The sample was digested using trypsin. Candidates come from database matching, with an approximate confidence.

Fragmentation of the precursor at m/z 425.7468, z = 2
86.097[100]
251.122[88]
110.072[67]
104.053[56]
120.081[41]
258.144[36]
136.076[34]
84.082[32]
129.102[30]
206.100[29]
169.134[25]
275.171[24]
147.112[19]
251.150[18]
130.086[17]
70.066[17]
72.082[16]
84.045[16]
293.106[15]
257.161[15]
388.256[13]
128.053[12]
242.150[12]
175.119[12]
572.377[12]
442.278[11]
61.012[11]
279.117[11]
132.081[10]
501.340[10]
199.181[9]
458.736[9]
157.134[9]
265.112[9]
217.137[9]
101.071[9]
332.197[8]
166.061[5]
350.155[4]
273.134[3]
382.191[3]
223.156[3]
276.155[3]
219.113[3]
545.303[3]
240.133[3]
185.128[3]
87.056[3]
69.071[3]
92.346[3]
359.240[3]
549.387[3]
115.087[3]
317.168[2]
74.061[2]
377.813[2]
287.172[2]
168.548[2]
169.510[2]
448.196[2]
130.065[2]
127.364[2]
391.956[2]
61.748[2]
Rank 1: MFALIQK [medium, 80%] or MFAIIQK [very low, 15%]
Leucine and isoleucine cannot be told apart here.
Explained peaks for the leading candidate: 84.045 (imm. Q-NH3) | 84.082 (imm. K-NH3) | 86.097 (imm. L/I) | 101.071 (imm. Q) | 104.053 (imm. M) | 120.081 (imm. F) | 129.102 (y1-H2O) | 130.086 (y1-NH3) | 147.112 (y1) | 157.134 (AL-CO internal) | 185.128 (AL internal) | 219.113 (FA internal) | 242.150 (IQ internal) | 251.122 (a2) | 257.161 (y2-H2O) | 258.144 (y2-NH3) | 275.171 (y2) | 279.117 (b2) | 332.197 (FAL internal) | 350.155 (b3) | 388.256 (y3) | 501.340 (y4) | 572.377 (y5)